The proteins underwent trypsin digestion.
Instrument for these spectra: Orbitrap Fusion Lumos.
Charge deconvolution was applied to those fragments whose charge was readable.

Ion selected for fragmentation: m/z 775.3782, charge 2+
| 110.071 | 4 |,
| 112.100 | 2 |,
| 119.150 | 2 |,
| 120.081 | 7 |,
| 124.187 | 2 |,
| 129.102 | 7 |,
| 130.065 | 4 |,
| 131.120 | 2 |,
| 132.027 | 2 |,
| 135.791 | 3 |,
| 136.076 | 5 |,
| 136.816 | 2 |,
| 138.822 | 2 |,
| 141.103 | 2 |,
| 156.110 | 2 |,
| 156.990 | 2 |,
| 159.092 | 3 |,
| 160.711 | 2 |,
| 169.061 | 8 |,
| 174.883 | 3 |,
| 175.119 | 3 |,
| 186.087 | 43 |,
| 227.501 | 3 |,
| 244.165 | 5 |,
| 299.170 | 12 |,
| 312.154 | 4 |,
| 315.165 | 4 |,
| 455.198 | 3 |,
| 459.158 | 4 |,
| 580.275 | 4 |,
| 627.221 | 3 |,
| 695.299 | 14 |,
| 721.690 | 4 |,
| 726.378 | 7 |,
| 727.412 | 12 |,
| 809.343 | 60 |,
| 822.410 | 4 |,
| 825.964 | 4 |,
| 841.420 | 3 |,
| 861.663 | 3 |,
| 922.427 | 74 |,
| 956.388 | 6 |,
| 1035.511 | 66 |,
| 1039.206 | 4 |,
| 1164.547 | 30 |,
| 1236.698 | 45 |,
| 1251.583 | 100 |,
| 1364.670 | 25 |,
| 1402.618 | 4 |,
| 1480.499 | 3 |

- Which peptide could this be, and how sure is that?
  GQLSELLNDFEER
Confidence: 0.99

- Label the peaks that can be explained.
  175.119 [y1], 580.275 [y4], 695.299 [y5], 809.343 [y6], 922.427 [y7], 1035.511 [y8], 1164.547 [y9], 1251.583 [y10], 1364.670 [y11], 186.087 [b2], 299.170 [b3], 169.061 [b2-NH3], 120.081 [Imm-F]

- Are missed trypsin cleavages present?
  No missed cleavages.

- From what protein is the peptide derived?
  Capping protein-inhibiting regulator of actin dynamics (CRACD, Q6ZU35), residues 417 to 429.